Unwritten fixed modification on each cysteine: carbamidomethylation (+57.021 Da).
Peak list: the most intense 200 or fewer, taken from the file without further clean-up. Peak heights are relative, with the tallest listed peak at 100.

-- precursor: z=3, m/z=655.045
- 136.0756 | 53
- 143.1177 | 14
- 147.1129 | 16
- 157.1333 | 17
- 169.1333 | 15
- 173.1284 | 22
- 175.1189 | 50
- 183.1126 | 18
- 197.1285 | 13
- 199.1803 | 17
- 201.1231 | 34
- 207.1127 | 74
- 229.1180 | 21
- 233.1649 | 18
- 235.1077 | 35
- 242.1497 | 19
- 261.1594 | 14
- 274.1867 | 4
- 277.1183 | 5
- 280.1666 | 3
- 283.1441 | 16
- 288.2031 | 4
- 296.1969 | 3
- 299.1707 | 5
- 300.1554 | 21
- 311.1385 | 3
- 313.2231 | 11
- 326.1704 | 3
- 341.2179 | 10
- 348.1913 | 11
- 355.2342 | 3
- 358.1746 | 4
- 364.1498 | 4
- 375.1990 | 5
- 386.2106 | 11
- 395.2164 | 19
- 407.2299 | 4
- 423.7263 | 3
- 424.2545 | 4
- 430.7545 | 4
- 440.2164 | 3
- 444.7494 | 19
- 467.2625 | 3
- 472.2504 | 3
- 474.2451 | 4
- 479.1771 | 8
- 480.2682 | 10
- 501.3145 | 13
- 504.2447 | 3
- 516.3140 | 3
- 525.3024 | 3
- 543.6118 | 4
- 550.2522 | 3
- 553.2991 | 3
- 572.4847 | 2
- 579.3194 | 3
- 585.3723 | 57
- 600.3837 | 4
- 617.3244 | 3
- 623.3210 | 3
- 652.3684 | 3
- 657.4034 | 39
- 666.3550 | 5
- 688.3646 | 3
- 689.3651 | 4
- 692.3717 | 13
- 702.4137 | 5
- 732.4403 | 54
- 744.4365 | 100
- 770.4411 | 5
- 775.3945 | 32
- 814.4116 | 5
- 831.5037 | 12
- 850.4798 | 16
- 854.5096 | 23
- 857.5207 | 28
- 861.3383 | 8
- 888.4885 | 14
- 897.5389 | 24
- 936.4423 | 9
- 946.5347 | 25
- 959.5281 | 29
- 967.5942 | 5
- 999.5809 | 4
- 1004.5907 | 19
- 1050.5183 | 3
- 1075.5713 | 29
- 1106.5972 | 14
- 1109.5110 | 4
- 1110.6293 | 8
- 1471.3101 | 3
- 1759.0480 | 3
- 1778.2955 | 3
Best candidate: GPHTVLSPVAFLSGVNIVR
Conf.: confident
PTMs: none
Theoretical neutral mass: 1962.1051 Da
Share of listed intensity explained: 31%
Bonds covered: 11 of 18
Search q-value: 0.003
Residues whose order the peaks leave open: G1-S7, N16-I17
Interpreted peaks: y1+ at 175.1189; y2+ at 274.1867; y4+ at 501.3145; y5+ at 600.3837; y6+ at 657.4034; y7+ at 744.4365; y8+ at 857.5207; y9+ at 1004.5907; b7+ at 692.3717; b8++ at 395.2164; b9+ at 888.4885; b9++ at 444.7494; b10+ at 959.5281; b10++ at 480.2682; b11+ at 1106.5972; b5-H2O+ at 474.2451; b8-H2O++ at 386.2106; int(FLS) at 348.1913; int(SGVN) at 358.1746

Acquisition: The proteins underwent trypsin digestion. Measured on Q Exactive HF.